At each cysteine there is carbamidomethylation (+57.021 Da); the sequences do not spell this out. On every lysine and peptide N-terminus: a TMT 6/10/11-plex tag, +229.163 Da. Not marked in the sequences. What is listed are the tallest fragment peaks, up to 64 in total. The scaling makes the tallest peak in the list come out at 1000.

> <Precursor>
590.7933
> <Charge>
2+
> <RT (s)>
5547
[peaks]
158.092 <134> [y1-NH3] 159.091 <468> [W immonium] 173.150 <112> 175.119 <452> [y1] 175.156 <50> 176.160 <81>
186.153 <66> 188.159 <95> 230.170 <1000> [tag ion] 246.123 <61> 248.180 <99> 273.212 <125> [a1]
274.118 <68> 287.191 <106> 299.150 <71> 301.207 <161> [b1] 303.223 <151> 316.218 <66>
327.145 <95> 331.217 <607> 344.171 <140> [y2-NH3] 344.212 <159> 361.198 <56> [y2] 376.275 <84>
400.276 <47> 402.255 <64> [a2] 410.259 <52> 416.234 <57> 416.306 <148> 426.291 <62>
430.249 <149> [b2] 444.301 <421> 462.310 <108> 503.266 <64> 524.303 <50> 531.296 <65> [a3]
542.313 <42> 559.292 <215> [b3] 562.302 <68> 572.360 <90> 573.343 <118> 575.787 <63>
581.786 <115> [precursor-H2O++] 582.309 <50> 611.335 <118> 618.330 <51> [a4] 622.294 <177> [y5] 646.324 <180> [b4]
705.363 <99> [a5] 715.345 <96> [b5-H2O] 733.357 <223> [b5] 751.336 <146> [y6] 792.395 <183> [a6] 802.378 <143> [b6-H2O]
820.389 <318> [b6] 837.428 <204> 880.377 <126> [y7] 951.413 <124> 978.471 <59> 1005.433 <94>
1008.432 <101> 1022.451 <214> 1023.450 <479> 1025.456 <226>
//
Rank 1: AEESSSWR - confident
Calculated monoisotopic mass: 1179.5723 Da | Precursor error: -0.2 ppm | Bond coverage: 7 of 7 | Termini: one end was not made by the enzyme | Residues the ladder does not order: none

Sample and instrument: Species: Homo sapiens. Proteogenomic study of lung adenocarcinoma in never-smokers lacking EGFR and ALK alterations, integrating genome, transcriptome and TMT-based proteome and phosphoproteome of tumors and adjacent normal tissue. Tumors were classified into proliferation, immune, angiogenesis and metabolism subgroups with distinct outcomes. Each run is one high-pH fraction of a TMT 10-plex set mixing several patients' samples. Sample conditions: material: lung tissue; clinical group: never-smoker lung adenocarcinoma without EGFR or ALK alteration; extract: tryptic peptides, high-pH reversed-phase fraction, global proteome; fraction: 11. The enzyme used for digestion was trypsin. Acquisition: HCD on Q Exactive.